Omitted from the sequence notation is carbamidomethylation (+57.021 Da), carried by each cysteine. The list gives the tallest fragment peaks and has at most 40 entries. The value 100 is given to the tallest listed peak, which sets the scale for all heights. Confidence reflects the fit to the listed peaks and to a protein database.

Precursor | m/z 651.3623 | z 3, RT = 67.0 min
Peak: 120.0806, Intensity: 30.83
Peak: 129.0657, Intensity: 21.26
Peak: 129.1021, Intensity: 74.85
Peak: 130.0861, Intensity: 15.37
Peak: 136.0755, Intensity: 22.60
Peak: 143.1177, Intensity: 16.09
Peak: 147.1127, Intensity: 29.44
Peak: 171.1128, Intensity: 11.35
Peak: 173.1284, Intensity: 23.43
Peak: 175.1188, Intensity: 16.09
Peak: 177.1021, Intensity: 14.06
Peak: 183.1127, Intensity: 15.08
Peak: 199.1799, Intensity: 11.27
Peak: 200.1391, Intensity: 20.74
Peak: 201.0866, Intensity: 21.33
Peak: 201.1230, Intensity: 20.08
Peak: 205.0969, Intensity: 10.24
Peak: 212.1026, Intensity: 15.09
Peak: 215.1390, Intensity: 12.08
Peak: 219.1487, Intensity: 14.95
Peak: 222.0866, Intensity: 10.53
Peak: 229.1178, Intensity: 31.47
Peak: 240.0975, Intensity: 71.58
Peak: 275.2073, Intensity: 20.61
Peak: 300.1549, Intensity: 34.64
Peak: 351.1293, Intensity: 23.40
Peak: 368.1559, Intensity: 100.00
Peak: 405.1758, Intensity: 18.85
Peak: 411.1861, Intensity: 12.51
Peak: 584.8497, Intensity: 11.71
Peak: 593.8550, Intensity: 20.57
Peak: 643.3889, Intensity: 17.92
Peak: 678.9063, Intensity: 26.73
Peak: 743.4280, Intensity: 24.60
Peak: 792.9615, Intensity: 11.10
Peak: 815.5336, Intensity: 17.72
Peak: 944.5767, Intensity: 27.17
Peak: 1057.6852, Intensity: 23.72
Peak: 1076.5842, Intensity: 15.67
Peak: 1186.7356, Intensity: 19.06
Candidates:
#1 (pyro)-QQQVEAVELEAKEVLKK - 0.99
Elemental formula: C86H146N22O29; Monoisotopic mass: 1951.0626 Da; Error: +1.3 ppm; Intensity explained: 71%; Cleavages seen: 10 of 16; Species: Homo sapiens; Precursor neutral mass: 1951.065 Da
Interpreted peaks:
Peak: 120.0806, Intensity: 30.83 (?)
Peak: 129.0657, Intensity: 21.26 (?)
Peak: 129.1021, Intensity: 74.85 (y1-H2O)
Peak: 130.0861, Intensity: 15.37 (y1-NH3)
Peak: 136.0755, Intensity: 22.60 (?)
Peak: 143.1177, Intensity: 16.09 (internal AV-CO)
Peak: 147.1127, Intensity: 29.44 (y1)
Peak: 171.1128, Intensity: 11.35 (internal AV)
Peak: 173.1284, Intensity: 23.43 (?)
Peak: 175.1188, Intensity: 16.09 (?)
Peak: 177.1021, Intensity: 14.06 (?)
Peak: 183.1127, Intensity: 15.08 (?)
Peak: 199.1799, Intensity: 11.27 (?)
Peak: 200.1391, Intensity: 20.74 (internal AK)
Peak: 201.0866, Intensity: 21.33 (internal EA)
Peak: 201.1230, Intensity: 20.08 (internal VE-CO)
Peak: 205.0969, Intensity: 10.24 (?)
Peak: 212.1026, Intensity: 15.09 (a2)
Peak: 215.1390, Intensity: 12.08 (?)
Peak: 219.1487, Intensity: 14.95 (?)
Peak: 222.0866, Intensity: 10.53 (b2-H2O)
Peak: 229.1178, Intensity: 31.47 (internal VE)
Peak: 240.0975, Intensity: 71.58 (b2)
Peak: 275.2073, Intensity: 20.61 (y2)
Peak: 300.1549, Intensity: 34.64 (internal VEA)
Peak: 351.1293, Intensity: 23.40 (b3-NH3)
Peak: 368.1559, Intensity: 100.00 (b3)
Peak: 405.1758, Intensity: 18.85 (?)
Peak: 411.1861, Intensity: 12.51 (?)
Peak: 584.8497, Intensity: 11.71 (y10-H2O++)
Peak: 593.8550, Intensity: 20.57 (y10++)
Peak: 643.3889, Intensity: 17.92 (y11++)
Peak: 678.9063, Intensity: 26.73 (y12++)
Peak: 743.4280, Intensity: 24.60 (y13++)
Peak: 792.9615, Intensity: 11.10 (y14++)
Peak: 815.5336, Intensity: 17.72 (y7)
Peak: 944.5767, Intensity: 27.17 (y8)
Peak: 1057.6852, Intensity: 23.72 (?)
Peak: 1076.5842, Intensity: 15.67 (?)
Peak: 1186.7356, Intensity: 19.06 (?)

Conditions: The sample derives from Homo sapiens. Conditions of this sample: clinical group: histologically normal; time: fetal; material: gut; extract: basic reversed-phase peptide fractionation; method: basic reversed-phase fractionation, LTQ Orbitrap Elite; fraction: 14. The proteins underwent trypsin digestion. Fragmentation technique: HCD.